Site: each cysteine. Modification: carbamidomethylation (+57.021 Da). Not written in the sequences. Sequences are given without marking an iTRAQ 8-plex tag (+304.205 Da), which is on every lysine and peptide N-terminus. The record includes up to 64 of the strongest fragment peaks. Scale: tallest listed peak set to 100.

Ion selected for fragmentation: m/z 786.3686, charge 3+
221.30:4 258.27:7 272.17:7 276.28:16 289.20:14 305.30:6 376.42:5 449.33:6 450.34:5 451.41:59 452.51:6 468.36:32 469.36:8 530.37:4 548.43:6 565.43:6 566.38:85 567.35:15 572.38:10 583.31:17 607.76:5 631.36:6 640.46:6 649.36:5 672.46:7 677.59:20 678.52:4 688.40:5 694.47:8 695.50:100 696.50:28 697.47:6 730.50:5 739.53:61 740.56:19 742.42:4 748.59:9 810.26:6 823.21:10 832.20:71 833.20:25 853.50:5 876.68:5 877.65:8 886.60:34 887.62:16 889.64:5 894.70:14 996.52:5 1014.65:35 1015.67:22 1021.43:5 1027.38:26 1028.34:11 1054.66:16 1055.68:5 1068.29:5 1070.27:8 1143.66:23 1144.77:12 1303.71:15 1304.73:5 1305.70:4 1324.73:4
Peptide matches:
- YN(+0.98)GVFQECCQAEDK (prob. 0.95)
Elemental formula: C86[13C]14H153N25[15N]2O34S2; Theoretical neutral mass: 2356.0925 Da; Error: -3.6 ppm; Bonds covered: 12 of 13
Peak labels: y1 (451.41), y2 (566.38), y3 (695.50), y5 (894.70), y6 (1054.66), y8++ (672.46), y10++ (810.26), b1 (468.36), b2 (583.31), b3 (640.46), b4 (739.53), b5 (886.60), b6 (1014.65), b7 (1143.66), b7++ (572.38), b8 (1303.71), b11++ (832.20), y2-H2O (548.43), y4-H2O (748.59), y5-NH3 (877.65), b2-H2O (565.43), b6-H2O (996.52), b11-H2O++ (823.21), y1 13C (452.51), b1 13C (469.36), y2 13C (567.35), y3 13C (696.50), b4 13C (740.56), b5 13C (887.62), b6 13C (1015.67), y6 13C (1055.68), b7 13C (1144.77), b8 13C (1304.73)

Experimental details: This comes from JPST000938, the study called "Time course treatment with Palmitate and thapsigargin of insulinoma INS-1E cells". The specimen is from Rattus rattus. Experimental condition: material: INS-1E insulinoma cells; strain: INS-1E. Enzyme: trypsin. Mass spectrometer: LTQ Orbitrap Velos. Fragmentation method: CID. The fragment scans are low resolution (about ±0.5 m/z).